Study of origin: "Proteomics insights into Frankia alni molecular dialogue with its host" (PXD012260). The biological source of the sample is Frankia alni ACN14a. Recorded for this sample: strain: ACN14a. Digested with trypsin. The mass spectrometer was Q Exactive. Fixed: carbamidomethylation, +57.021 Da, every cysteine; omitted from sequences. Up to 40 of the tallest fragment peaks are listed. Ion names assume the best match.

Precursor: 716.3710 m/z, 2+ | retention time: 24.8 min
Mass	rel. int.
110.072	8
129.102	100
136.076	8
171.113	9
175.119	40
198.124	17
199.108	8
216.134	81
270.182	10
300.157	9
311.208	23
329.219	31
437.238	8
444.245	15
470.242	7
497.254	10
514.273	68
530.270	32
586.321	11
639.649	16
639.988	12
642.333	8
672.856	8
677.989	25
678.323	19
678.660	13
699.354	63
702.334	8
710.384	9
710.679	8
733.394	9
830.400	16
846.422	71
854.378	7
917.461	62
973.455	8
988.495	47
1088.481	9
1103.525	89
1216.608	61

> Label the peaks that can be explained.
ion	m/z
y(1) +R	175.119
y(5)	514.273
y(6) +Q	642.333
y(7) +G	699.354
y(8) +F	846.422
y(9) +A	917.461
y(10) +A	988.495
y(11) +D	1103.525
y(12) +I	1216.608
y(13)^2 +K	672.856
b(2) +SK	216.134
b(3) +I	329.219
b(4) +D	444.245
b(6) +AA	586.321
b(7) +F	733.394
b(2)-H2O	198.124
b(2)-NH3	199.108
b(3)-H2O	311.208
IDA internal	300.157

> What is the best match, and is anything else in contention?
SKIDAAFGQPGANR (firm, 99%)